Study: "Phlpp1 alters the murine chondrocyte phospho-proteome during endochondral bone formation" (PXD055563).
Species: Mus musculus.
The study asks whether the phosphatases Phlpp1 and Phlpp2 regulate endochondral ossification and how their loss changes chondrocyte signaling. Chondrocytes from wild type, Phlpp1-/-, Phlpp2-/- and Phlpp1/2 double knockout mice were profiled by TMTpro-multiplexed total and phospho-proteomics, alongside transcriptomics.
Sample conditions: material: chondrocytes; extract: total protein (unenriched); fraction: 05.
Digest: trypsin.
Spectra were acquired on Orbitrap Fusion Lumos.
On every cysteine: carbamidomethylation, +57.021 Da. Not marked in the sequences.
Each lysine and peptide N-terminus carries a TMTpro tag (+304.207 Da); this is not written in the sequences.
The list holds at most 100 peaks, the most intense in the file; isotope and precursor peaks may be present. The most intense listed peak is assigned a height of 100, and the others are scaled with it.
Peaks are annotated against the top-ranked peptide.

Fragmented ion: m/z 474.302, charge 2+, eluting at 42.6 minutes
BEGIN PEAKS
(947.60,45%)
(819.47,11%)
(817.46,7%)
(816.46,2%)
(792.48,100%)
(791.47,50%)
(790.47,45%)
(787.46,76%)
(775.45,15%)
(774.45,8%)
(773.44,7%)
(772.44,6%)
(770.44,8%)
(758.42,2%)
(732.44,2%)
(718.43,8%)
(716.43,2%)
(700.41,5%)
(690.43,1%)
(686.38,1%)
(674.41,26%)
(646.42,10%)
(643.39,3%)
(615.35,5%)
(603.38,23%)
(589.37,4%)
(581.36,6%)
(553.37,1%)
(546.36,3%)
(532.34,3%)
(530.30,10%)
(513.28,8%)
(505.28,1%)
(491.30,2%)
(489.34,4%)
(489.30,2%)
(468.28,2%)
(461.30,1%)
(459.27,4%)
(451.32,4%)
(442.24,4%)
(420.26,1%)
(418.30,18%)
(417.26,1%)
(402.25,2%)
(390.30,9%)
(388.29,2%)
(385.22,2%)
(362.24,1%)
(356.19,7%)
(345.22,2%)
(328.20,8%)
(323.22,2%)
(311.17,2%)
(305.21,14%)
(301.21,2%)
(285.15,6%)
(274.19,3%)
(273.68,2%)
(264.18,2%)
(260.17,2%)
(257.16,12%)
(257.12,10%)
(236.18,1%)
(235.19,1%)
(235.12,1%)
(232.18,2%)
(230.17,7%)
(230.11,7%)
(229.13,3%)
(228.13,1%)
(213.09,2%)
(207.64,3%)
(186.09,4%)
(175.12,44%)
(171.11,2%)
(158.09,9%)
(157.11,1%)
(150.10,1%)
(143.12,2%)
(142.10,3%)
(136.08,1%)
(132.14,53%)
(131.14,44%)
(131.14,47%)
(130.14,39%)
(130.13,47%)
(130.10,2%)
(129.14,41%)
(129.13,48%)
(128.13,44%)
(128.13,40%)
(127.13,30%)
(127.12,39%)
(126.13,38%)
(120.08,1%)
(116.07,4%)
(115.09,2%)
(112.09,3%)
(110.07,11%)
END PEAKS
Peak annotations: 132.14 is reporter ion; 129.13 is reporter ion; 130.13 is reporter ion; 131.14 is reporter ion; 947.60 is p; 128.13 is reporter ion; 131.14 is reporter ion; 175.12 is y1; 129.14 is reporter ion; 128.13 is reporter ion; 127.12 is reporter ion; 130.14 is reporter ion; 126.13 is reporter ion; 127.13 is reporter ion; 674.41 is b5; 603.38 is b4; 418.30 is b1; 305.21 is whole tag; 257.16 is y2-NH3; 530.30 is y6; 257.12 is AGGA internal; 646.42 is a5; 158.09 is y1-NH3; 390.30 is a1; 513.28 is y6-NH3; 328.20 is y3-NH3; 285.15 is GGAV internal; 459.27 is y5; 489.34 is b2; 442.24 is y5-NH3; 186.09 is AGG internal; 546.36 is b3; 274.19 is y2; 112.09 is imm. R-NH3; 402.25 is y4; 385.22 is y4-NH3; 345.22 is y3; 157.11 is y1-H2O; 228.13 is GAV internal
Call: IAGGAVR
Posterior probability: 0.99
Modifications: only the fixed ones
Intensity explained: 63%
Backbone bonds with an ion: 6 of 6
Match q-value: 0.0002
Protein: CCA tRNA nucleotidyltransferase 1, mitochondrial (Trnt1, Q8K1J6)
Location: 61-67
Neutral mass: 946.589 Da